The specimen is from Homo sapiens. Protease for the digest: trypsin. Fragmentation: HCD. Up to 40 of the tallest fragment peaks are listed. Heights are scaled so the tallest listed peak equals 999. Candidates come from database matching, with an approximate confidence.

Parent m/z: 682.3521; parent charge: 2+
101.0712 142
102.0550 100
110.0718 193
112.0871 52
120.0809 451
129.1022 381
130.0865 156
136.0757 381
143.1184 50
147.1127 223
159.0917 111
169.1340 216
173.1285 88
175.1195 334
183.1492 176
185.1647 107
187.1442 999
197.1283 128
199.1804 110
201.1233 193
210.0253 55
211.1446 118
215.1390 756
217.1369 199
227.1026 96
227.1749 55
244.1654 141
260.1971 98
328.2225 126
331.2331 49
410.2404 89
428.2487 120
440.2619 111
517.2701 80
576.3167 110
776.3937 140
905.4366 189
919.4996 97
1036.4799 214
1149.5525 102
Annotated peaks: 147.1127 is y1, 260.1971 is y2, 331.2331 is y3, 576.3167 is y5, 776.3937 is y7, 905.4366 is y8, 1036.4799 is y9, 1149.5525 is y10, 215.1390 is b2, 328.2225 is b3, 129.1022 is y1-H2O, 130.0865 is y1-NH3, 197.1283 is b2-H2O, 187.1442 is a2, 199.1804 is internal LL-CO, 227.1749 is internal LL, 102.0550 is imm. E
Likeliest peptide: TLLMEAENMALK
ID confidence: firm
Chemical formula: C58H102N14O19S2 | Precursor mass error: +0.7 ppm | Protein: Centrosome-associated protein ALMS1 (ALMS1, Q8TCU4) | Location: 2264-2275 | Organism: Homo sapiens | Observed mass: 1362.690 Da